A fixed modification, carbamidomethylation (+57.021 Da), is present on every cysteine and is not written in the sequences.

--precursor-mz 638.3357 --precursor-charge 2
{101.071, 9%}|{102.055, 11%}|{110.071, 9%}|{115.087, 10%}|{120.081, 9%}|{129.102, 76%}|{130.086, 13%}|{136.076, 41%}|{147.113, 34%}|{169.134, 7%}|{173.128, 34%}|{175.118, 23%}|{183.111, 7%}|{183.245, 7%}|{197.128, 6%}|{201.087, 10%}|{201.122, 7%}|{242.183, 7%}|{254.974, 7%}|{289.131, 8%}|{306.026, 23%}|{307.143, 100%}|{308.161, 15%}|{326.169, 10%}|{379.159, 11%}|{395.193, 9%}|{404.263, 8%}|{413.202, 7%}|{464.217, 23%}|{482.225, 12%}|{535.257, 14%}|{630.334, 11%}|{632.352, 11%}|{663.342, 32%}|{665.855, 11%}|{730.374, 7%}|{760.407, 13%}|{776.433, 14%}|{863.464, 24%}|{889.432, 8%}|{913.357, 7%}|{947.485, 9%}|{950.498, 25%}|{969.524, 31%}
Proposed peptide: [Gln->pyro-Glu]-QTLSSLKLDCK
Confidence in the match: 99%
Also possible: none close
Chemical formula: C54H94N14O19S | Calculated monoisotopic mass: 1274.6540 Da | Precursor error: +2.2 ppm | Bond coverage: 7 of 10 | Source protein: N-acylneuraminate cytidylyltransferase (CMAS, Q8NFW8) | Precursor neutral mass: 1274.657 Da
Assigned peaks:
- y1, 147.113
- y2, 307.143
- y4, 535.257
- y5, 663.342
- y6, 776.433
- y7, 863.464
- y8, 950.498
- b3, 326.169
- b4, 413.202
- b9, 969.524
- y1-H2O, 129.102
- y1-NH3, 130.086
- y2-H2O, 289.131
- b3-H2O, 308.161
- b4-H2O, 395.193
- b5-H2O, 482.225
- LS-CO internal, 173.128
- LS-H2O internal, 183.111
- LS internal, 201.122
- immonium Q, 101.071

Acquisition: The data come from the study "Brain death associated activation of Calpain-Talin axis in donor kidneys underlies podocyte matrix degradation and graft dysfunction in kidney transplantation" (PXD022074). Sample species: Homo sapiens. Recorded for this sample: run type: fraction series; material: kidney cortex biopsy, pooled; fraction: gel slice 14. Proteins were proteolysed with trypsin. The mass spectrometer was Q Exactive HF.